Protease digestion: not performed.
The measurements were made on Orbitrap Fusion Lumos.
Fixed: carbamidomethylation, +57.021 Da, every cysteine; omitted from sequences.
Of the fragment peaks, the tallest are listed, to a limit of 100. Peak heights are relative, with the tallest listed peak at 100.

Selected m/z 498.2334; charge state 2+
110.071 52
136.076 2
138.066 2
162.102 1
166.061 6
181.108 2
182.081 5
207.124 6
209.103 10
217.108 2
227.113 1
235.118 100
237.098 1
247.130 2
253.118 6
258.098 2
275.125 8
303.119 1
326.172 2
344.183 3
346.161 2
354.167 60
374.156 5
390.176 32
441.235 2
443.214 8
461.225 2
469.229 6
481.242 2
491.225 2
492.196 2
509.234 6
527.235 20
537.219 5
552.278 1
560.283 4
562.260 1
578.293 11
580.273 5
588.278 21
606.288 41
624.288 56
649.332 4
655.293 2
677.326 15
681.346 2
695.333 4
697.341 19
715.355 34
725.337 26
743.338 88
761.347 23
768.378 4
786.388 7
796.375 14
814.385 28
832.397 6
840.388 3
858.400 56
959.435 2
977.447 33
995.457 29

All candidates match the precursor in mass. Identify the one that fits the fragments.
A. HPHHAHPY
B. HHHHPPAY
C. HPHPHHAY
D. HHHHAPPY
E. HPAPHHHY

C, HPHPHHAY. How many b and y ions match? 8 for A, 6 for B, 11 for C, 4 for D and 6 for E.

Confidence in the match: 99%
Marked peaks:
182.08  y(1)
253.12  y(2)
390.18  y(3)
527.24  y(4)
624.29  y(5)
761.35  y(6)
858.40  y(7)
235.12  b(2)
469.23  b(4)
606.29  b(5)
814.39  b(7)
217.11  b(2)-H2O
354.17  b(3)-H2O
588.28  b(5)-H2O
725.34  b(6)-H2O
796.38  b(7)-H2O
207.12  a(2)
344.18  a(3)
441.24  a(4)
578.29  a(5)
786.39  a(7)
995.46  prec
181.11  int. HA-CO
209.10  int. HA
247.13  int. HH-CO
275.13  int. HH
346.16  int. HHA
443.21  int. PHHA
509.23  int. HPHH
677.33  int. PHPHHA
110.07  Imm-H
136.08  Imm-Y